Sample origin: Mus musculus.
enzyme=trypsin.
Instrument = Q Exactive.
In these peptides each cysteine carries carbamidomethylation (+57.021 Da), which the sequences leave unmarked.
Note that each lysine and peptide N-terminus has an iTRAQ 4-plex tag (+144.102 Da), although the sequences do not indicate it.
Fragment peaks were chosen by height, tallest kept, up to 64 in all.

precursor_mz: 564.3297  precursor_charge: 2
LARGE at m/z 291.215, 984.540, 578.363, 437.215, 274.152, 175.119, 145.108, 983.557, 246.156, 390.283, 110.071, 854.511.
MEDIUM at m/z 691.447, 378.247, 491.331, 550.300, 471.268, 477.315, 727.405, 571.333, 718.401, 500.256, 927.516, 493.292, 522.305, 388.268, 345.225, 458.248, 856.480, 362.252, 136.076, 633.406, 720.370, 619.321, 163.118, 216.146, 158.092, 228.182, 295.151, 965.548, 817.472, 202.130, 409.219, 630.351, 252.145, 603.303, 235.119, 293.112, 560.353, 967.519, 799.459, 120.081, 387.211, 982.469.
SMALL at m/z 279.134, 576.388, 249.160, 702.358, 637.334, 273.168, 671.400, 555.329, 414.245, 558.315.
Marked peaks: 291.22 is y1, 390.28 is y2, 491.33 is y3, 578.36 is y4, 691.45 is y5, 854.51 is y6, 274.15 is b1, 437.22 is b2, 550.30 is b3, 637.33 is b4, 560.35 is y4-H2O, 619.32 is b4-H2O, 720.37 is b5-H2O, 246.16 is a1, 409.22 is a2, 522.31 is a3, 555.33 is precursor-H2O^2, 136.08 is immonium Y, 145.11 is intact tag
Sequence: EYISTVK - confident, 99%
Modifications: only the fixed ones
Molecular formula: C46[13C]6H86N10[15N]2O15
Backbone bonds with an ion: 6 of 6
Neutral mass: 1126.645 Da